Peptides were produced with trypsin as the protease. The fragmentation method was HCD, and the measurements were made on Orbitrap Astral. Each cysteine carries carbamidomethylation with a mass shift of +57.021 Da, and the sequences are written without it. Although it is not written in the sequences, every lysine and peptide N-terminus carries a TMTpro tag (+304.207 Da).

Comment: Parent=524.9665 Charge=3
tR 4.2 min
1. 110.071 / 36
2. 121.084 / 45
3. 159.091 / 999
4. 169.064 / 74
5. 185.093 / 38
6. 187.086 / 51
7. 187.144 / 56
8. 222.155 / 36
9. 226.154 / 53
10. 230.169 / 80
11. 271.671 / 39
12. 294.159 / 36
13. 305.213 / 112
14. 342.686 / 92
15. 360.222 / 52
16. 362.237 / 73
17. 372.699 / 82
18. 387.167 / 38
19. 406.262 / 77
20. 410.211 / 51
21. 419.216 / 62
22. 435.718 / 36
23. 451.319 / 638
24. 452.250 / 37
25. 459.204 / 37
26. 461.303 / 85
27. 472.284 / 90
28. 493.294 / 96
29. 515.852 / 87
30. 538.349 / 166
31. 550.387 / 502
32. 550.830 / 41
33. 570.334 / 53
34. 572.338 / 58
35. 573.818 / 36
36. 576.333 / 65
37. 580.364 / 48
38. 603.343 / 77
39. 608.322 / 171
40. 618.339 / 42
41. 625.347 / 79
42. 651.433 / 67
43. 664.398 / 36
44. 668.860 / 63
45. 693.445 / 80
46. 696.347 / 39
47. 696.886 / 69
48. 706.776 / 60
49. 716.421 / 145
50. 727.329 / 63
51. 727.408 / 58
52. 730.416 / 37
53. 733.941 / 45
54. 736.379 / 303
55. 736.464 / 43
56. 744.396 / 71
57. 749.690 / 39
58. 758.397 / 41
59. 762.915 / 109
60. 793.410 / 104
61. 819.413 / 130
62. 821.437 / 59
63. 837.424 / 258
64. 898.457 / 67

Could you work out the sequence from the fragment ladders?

With m/z 524.9665 and charge 3+, the precursor has a neutral mass of 1571.878 Da.

Reading the y ions from the C-terminus, with water plus a proton (19.018) as the start:
y1 451.319: +432.301 = K(+304.21)
y2 550.387: +99.068 = V
y3 736.464: +186.077 = W
Delta (MH+ - last y): 836.42 = a stretch that the mass alone does not identify

Series: b; read from: N-terminus; start: a proton (1.007):
b1 406.262: +405.255 = T with the terminal +304.21
b2 493.294: +87.032 = S
b3 608.322: +115.028 = D
b4 736.379: +128.057 = Q
b5 837.424: +101.045 = T
Last b ion to whole peptide (MH+, less water): 717.45 = a stretch that the mass alone does not identify

With a calculated mass of 1571.880 Da, TSDQTWVK is the matched peptide.

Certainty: 0.99
Annotation: 159.091 is imm W, 305.213 is tag ion, 360.222 is y3-NH3++, 406.262 is b1, 451.319 is y1, 493.294 is b2, 550.387 is y2, 608.322 is b3, 736.379 is b4, 736.464 is y3, 819.413 is b5-H2O, 837.424 is b5